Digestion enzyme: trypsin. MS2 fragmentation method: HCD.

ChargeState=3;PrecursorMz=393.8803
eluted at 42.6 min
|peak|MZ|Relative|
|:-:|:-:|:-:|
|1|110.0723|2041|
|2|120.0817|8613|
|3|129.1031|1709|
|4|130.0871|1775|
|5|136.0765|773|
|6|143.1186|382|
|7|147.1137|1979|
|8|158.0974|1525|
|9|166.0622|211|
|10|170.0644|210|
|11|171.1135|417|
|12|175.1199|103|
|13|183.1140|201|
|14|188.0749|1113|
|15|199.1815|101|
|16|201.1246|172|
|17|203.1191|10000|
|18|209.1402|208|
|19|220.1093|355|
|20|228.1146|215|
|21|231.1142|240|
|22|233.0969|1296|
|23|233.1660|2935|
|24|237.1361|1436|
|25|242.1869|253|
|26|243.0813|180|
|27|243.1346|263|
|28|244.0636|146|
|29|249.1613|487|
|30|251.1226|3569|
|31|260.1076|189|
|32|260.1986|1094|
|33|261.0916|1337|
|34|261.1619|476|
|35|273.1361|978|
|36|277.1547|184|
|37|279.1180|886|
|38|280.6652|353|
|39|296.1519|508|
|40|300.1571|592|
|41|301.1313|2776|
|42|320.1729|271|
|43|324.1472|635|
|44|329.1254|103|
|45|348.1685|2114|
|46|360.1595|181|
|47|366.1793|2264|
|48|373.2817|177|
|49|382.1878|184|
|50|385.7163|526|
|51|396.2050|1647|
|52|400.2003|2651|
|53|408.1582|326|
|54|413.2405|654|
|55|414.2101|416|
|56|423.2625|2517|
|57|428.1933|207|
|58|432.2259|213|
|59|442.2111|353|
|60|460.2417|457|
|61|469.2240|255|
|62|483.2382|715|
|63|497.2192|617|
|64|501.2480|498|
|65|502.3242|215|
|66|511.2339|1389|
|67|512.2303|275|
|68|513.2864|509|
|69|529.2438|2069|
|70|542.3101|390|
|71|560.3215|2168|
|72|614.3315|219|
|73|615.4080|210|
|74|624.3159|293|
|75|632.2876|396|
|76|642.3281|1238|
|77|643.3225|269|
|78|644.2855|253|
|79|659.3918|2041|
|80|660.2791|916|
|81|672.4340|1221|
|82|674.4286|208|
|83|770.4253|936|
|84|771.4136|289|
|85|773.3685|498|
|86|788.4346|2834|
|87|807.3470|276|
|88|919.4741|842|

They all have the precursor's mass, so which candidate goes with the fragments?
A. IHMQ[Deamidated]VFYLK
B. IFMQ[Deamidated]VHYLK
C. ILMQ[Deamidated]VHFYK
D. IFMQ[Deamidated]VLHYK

B, namely IFMQ[Deamidated]VHYLK. Looking at matched b and y ions, we get 5 for A, 10 for B, 1 for C and 8 for D.

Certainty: 99%
Peaks accounted for:
110.07 imm(H)
120.08 imm(F)
129.10 y1-H2O
130.09 y1-NH3
136.08 imm(Y)
147.11 y1
233.17 a2
242.19 y2-H2O
260.20 y2
261.16 b2
280.67 y4 2+
360.16 int MQ[Deamidated]V
366.18 int Q[Deamidated]VH
400.20 int VHY
408.16 int FMQ[Deamidated]
423.26 y3
460.24 y7 2+
497.22 int MQ[Deamidated]VH
513.29 int VHYL
529.24 int Q[Deamidated]VHY
542.31 y4-H2O
560.32 y4
659.39 y5
771.41 y6-NH3
788.43 y6
919.47 y7